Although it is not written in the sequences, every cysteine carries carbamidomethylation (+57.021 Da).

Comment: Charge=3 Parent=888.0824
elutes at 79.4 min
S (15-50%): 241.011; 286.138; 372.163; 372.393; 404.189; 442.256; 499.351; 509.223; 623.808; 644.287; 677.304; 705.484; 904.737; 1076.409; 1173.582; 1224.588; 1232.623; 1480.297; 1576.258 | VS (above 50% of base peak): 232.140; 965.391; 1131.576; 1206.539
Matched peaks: 232.140 [y2 +GR] | 404.189 [y4 +GN(deam)] | 677.304 [y6 +CL] | 965.391 [y8 +CQ] | 1206.539 [y10 +LQ] | 286.138 [b3 +IGD]
Best hit: IGDTWTKPDASGQVLQCQCLGN(deam)GR
Probability correct: 0.90
Could also be: none
Mods: deamidation on N22 | Chemical formula: C110H176N34O39S2 | Calculated mass: 2661.2275 Da | Explained intensity: 39% | Bond coverage: 6 of 23 | From protein: Fibronectin (FN1, A0A671XN03) | Location: 236-259 | Protein's organism: Sparus aurata | Order not shown by the fragments: I1-D3, T4-V14, L15-Q16, C17-Q18, C19-L20, G21-N22, G23-R24

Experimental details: Sample species: Sparus aurata. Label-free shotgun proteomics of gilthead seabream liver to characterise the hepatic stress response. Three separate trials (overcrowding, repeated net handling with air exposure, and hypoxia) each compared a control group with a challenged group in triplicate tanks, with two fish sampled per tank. Recorded for this sample: material: liver; trial: net handling; time: 45 days. Protease for the digest: trypsin. The peptides were measured on Q Exactive.